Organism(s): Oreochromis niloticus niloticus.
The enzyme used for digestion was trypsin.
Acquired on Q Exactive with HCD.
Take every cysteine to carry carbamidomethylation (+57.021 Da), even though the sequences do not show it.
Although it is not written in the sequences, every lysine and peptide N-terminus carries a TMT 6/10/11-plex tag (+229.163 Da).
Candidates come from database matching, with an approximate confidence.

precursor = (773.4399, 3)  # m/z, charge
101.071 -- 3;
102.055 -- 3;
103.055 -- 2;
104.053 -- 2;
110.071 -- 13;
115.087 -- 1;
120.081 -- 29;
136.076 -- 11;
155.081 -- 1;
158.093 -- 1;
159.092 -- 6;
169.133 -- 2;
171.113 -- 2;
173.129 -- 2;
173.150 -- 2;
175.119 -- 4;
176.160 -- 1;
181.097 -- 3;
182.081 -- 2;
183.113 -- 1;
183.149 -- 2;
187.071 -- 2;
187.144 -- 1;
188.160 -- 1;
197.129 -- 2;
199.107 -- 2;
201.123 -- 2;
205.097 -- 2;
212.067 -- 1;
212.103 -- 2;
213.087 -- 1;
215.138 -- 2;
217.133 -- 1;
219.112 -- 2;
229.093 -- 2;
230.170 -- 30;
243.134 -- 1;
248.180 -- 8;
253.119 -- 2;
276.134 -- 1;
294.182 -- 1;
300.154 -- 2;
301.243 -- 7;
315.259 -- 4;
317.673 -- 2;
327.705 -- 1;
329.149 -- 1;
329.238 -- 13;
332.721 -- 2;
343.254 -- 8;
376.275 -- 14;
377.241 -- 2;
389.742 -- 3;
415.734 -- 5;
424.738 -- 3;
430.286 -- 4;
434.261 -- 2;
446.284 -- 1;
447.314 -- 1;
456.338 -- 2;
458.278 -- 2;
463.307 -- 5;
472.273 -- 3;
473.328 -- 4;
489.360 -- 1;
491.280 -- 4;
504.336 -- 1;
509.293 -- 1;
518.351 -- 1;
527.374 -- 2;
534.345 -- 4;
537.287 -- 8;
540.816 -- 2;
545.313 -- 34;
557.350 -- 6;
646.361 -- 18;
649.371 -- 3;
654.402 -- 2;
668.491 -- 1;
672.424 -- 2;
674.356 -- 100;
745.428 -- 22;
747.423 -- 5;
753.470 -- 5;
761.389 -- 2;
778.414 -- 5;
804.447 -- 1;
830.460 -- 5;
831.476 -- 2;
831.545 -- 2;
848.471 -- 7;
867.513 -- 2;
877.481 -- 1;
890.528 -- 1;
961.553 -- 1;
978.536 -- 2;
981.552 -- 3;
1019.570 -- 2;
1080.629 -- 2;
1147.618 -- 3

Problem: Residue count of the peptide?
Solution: The peptide is 17 residues long.

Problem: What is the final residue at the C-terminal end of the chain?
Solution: Lysine [K].

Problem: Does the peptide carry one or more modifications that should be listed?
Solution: No, none.

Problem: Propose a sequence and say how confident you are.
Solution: IVDPVNNVFLTVEDASK (confidence 0.99)

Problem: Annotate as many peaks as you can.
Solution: 102.055: Imm-E; 120.081: Imm-F; 230.170: intact tag; 315.259: a1; 343.254: b1; 376.275: y1; 446.284: y2-NH3; 463.307: y2; 534.345: y3; 557.350: b3; 649.371: y4; 654.402: b4; 753.470: b5; 761.389: y5-NH3; 778.414: y5; 867.513: b6; 877.481: y6; 978.536: y7; 981.552: b7; 1080.629: b8

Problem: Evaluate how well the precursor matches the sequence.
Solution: That is an error of +1.9 ppm, since the calculated m/z is 773.4384.